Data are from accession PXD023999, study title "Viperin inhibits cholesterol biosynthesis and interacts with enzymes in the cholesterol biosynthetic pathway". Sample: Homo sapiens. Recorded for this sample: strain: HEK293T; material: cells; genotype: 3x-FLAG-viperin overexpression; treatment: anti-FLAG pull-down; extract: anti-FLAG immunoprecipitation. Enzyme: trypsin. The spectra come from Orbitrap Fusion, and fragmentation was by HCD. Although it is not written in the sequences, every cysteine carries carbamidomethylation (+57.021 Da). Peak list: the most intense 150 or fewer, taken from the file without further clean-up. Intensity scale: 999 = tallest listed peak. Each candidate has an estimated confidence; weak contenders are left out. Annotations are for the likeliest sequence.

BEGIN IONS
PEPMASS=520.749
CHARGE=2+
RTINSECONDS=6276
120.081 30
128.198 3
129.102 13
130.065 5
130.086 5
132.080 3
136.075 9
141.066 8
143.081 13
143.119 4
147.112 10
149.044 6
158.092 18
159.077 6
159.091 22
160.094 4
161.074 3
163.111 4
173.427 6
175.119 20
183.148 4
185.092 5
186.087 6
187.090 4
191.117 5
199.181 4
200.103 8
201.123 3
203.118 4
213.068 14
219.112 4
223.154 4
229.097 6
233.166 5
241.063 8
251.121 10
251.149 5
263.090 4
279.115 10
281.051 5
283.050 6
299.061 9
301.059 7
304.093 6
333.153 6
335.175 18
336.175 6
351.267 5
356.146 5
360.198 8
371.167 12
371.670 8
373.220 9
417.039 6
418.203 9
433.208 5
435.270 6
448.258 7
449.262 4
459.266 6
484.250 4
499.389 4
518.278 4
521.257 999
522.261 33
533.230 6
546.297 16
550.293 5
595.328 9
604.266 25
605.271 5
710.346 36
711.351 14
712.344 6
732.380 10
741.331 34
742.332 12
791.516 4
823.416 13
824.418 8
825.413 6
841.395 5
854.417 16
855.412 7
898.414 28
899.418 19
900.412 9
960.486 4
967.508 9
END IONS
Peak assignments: 147.11 y1+ +K, 335.18 y3+ +GM, 448.26 y4+ +L, 595.33 y5+ +F, 710.35 y6+ +D, 841.40 y7+ +M, 898.41 y8+ +G, 143.08 b2+ +AA, 200.10 b3+ +G, 129.10 y1-H2O+, 130.09 y1-NH3+, 304.09 internal GMD, 433.21 internal DFLG, 120.08 imm F, 336.18 y3+ 13C, 449.26 y4+ 13C, 711.35 y6+ 13C, 899.42 y8+ 13C
Top hit: AAGMDFLGMK (99%)
PTMs: none
Calculated monoisotopic mass: 1039.4831 Da
Share of listed intensity explained: 13%
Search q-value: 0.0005
Order not fixed by the main ion series: G8-M9